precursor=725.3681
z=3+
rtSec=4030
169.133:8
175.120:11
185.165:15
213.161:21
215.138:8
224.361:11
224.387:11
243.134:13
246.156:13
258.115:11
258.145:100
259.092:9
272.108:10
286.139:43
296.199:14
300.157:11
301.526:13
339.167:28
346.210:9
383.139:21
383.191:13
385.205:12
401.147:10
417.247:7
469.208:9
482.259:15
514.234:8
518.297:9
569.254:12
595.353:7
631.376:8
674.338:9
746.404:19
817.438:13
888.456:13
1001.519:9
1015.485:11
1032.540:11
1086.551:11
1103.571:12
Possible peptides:
1) [Carbamidomethyl]-DLVDSLEELANTADLTAAQK | 85%
Modifications: carbamidomethylation on the N-terminus; Molecular formula: C91H152N24O37; Precursor mass error: +3.4 ppm; Matched intensity: 61%; Cleavages seen: 11 of 19; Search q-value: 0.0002; Observed mass: 2173.082 Da
Annotation:
mz,ion
346.21,y3
417.25,y4
518.30,y5
631.38,y6
746.40,y7
817.44,y8
1032.54,y10
1103.57,y11
1001.52,y19^2
286.14,b2
385.21,b3
1015.49,y10-NH3
1086.55,y11-NH3
569.25,b5-H2O
258.15,a2
185.17,int. LV-CO
213.16,int. LV
215.14,int. LT
243.13,int. LE
259.09,int. EE
300.16,int. ADL

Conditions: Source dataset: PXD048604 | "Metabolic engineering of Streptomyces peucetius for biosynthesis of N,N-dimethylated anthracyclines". The biological material was derived from Streptomyces peucetius subsp. caesius. The protease here was trypsin. Peptides were fragmented with HCD and the spectra were recorded on Q Exactive HF.